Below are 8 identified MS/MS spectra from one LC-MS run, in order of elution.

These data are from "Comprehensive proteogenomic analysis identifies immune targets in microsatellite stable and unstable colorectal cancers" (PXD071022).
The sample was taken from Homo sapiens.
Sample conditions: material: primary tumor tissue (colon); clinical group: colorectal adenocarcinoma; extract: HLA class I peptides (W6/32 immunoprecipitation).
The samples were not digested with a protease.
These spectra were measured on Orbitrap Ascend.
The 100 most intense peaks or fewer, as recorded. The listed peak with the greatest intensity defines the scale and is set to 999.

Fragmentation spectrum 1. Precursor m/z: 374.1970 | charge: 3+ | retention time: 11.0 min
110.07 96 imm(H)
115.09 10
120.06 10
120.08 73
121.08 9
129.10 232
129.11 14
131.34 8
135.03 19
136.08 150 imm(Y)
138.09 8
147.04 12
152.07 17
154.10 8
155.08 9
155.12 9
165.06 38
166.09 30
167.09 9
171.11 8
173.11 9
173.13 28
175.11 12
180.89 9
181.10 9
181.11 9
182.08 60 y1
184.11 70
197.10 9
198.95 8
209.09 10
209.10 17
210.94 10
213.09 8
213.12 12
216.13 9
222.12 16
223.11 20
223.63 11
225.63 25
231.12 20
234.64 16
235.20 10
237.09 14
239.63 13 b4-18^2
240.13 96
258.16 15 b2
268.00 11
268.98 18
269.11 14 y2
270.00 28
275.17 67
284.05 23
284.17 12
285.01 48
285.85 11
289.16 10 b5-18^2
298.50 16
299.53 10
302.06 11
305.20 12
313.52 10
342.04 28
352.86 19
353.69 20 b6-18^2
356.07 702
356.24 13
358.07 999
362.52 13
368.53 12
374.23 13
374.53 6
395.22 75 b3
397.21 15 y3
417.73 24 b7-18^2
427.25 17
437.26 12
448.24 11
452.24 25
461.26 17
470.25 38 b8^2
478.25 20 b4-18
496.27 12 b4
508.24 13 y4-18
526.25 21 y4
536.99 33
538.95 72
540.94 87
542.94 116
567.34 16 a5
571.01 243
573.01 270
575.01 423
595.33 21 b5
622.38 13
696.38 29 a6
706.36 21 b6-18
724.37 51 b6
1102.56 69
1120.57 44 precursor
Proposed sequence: RTHTVEKSY (0.90)
Backbone bonds with an ion: 7 of 8

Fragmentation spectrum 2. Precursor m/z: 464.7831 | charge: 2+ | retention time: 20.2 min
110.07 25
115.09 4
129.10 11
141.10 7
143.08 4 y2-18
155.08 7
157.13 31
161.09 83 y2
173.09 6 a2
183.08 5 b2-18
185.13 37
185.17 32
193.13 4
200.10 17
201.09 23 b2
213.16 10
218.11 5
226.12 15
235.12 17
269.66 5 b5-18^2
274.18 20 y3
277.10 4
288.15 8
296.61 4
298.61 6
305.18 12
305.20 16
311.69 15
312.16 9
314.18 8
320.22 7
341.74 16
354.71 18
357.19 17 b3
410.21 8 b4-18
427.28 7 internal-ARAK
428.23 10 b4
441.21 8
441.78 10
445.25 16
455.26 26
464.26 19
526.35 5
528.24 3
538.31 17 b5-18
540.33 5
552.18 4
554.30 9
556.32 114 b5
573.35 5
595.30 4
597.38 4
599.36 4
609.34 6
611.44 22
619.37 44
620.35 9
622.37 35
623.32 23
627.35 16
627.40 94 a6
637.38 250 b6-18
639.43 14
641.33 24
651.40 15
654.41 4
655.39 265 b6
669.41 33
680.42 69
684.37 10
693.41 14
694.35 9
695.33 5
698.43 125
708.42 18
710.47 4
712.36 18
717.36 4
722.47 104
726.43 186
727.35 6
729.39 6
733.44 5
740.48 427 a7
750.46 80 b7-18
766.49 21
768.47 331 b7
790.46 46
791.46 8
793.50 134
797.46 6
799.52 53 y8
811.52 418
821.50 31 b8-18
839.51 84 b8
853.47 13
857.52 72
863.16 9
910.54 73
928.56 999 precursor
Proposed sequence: EARAKVIAA (0.85) / EARAKVLAA (0.10)
Backbone bonds with an ion: 8 of 8

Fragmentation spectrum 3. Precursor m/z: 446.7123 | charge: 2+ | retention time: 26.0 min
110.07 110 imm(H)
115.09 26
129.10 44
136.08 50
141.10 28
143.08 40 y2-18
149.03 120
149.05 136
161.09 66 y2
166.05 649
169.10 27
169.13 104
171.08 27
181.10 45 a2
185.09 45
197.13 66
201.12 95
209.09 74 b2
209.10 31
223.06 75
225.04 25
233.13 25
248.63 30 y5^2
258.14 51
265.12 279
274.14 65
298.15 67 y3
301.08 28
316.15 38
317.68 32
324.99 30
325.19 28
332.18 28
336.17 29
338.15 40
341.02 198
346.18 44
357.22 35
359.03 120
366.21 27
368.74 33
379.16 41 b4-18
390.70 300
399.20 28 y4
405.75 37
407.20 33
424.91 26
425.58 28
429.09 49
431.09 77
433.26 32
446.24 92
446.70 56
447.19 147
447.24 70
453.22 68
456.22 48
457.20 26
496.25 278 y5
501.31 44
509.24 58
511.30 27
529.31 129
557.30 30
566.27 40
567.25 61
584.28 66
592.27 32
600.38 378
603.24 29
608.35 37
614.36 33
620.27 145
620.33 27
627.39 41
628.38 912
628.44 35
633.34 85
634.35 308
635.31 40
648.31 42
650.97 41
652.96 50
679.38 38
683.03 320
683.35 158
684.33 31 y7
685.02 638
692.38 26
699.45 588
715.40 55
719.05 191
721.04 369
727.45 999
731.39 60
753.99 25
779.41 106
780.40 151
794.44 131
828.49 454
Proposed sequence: [-17.0265]-QPSTPTHAA (0.90)
Backbone bonds with an ion: 5 of 8

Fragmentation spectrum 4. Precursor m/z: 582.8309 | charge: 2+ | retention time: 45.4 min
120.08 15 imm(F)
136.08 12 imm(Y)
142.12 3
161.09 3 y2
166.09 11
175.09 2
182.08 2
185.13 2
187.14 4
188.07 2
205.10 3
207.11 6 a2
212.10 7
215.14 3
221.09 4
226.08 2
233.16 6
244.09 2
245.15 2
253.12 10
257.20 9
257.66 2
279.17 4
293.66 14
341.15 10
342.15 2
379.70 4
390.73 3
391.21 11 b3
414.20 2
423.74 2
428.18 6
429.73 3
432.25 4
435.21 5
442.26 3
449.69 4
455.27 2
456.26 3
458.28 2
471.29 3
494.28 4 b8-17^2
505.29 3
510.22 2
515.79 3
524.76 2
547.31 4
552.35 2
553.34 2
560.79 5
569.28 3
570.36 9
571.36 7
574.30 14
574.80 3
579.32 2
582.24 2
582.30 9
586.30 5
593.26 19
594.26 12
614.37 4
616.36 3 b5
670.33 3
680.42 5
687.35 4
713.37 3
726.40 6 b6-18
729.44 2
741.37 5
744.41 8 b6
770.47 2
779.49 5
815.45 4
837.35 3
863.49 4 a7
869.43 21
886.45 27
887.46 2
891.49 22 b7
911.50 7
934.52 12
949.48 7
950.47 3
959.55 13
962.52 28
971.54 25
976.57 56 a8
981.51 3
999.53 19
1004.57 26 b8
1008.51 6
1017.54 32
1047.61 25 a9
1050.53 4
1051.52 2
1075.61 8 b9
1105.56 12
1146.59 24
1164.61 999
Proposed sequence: YARPKQFIAA (0.90)
Backbone bonds with an ion: 6 of 9
Further peaks fit a co-eluting peptide: RSARDTAQIF, 2+, precursor 582.81. Ions: 166.09 is y1, 279.17 is y2, 579.32 is y5, 586.30 is b5, 687.35 is b6, 886.45 is b8, 999.53 is b9, 1008.51 is y9

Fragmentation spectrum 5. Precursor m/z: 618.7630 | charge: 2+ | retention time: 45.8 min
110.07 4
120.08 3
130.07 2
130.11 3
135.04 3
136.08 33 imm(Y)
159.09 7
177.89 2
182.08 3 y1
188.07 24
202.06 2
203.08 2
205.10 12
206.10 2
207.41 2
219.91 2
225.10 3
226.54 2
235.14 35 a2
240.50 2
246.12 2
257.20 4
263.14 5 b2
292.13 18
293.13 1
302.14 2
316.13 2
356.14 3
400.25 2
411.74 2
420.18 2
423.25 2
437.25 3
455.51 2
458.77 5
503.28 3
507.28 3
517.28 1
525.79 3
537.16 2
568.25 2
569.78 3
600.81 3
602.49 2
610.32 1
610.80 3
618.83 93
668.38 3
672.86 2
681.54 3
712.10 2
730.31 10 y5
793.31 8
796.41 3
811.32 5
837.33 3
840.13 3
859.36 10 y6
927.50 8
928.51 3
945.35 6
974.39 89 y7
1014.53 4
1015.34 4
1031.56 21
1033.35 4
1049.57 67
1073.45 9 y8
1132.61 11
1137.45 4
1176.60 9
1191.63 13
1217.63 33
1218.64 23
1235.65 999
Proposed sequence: YVDEYRNDY (0.90)
Backbone bonds with an ion: 5 of 8

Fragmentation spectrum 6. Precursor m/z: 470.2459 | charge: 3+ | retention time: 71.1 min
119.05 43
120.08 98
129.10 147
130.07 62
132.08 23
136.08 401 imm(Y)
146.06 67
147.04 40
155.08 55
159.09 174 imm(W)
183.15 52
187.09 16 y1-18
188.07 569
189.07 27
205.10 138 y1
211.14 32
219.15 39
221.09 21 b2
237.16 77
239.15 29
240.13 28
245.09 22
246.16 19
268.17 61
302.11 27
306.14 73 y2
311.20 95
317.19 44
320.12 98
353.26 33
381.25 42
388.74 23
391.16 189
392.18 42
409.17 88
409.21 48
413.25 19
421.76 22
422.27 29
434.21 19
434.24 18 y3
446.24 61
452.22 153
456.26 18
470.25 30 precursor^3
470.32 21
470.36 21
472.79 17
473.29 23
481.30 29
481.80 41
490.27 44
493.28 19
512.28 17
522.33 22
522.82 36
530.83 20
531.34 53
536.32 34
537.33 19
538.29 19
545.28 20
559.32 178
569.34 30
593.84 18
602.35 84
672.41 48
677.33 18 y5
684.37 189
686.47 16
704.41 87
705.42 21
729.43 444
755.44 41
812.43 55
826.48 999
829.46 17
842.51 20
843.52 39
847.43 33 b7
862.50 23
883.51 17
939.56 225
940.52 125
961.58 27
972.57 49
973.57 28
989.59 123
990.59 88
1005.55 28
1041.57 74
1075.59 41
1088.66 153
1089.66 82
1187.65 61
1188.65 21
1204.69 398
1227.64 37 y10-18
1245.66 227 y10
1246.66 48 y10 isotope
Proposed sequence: YGIRELDQKTW (0.99)
Backbone bonds with an ion: 7 of 10
Further peaks fit a co-eluting peptide: LPGLLEARA, 2+, precursor 470.29. Ions: 211.14 is b2, 246.16 is y2, 268.17 is b3, 317.19 is y3, 381.25 is b4, 446.24 is y4, 559.32 is y5, 672.41 is y6, 729.43 is y7, 826.48 is y8

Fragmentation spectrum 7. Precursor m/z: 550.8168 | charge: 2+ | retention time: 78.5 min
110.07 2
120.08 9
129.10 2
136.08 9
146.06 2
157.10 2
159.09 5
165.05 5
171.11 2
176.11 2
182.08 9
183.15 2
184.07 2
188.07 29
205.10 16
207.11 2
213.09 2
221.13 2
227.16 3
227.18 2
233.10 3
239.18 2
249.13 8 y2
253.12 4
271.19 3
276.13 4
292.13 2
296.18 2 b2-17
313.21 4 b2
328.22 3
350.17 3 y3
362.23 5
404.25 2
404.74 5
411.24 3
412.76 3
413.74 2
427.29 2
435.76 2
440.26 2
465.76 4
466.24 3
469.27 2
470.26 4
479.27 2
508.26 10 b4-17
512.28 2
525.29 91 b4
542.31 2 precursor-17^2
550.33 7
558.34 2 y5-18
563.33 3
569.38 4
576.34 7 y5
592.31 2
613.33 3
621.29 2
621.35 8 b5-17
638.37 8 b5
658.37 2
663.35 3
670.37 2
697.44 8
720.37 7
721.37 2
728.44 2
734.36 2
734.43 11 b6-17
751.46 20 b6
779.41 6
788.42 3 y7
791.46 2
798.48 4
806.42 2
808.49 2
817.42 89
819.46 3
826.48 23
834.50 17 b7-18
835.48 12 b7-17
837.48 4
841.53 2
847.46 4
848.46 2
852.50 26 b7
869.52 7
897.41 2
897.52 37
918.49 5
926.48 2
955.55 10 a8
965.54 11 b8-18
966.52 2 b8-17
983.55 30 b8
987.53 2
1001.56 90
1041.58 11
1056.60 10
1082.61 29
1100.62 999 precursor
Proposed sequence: RRPDLLTMV (0.90)
Backbone bonds with an ion: 6 of 8
Further peaks fit a co-eluting peptide: VSRILQEAW, 2+, precursor 551.31. Ions: 205.10 is y1, 276.13 is y2, 569.38 is b5, 697.44 is b6, 826.48 is b7, 897.52 is b8

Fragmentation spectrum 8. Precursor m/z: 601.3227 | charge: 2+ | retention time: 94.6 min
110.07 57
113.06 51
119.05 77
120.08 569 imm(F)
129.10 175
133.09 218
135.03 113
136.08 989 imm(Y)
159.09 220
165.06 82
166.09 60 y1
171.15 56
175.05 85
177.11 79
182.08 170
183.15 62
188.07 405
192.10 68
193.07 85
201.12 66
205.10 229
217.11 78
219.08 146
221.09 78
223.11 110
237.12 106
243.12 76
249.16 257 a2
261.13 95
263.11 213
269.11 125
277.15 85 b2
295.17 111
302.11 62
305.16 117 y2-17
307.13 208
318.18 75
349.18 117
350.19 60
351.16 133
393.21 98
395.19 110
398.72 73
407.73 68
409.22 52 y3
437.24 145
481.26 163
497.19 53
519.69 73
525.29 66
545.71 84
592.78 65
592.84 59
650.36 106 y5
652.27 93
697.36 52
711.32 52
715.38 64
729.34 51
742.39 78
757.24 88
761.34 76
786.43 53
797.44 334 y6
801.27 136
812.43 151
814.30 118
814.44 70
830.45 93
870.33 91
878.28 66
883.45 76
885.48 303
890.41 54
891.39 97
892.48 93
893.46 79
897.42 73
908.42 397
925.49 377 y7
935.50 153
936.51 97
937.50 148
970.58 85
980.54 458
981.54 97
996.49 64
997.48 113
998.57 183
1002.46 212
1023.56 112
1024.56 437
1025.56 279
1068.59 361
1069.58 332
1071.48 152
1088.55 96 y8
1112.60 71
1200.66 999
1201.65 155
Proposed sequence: IYQFLQSRF (0.99)
Backbone bonds with an ion: 6 of 8